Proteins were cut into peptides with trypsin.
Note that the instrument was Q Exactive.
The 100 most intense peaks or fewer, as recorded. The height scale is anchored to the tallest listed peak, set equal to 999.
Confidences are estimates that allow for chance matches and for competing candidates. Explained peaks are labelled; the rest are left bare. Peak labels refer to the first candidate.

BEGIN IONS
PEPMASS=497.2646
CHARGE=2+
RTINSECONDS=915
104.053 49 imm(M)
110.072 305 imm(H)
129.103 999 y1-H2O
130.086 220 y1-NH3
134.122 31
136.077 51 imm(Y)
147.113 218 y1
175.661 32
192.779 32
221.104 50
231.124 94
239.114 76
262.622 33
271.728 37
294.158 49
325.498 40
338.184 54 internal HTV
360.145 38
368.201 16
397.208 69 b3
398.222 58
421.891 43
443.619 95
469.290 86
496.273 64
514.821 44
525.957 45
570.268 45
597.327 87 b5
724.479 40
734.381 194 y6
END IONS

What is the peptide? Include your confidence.
MKHTVSYK
Confidence: 99%

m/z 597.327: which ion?
m/z 597.327, ion b5, the first 5 residues (MKHTV), charge 1+.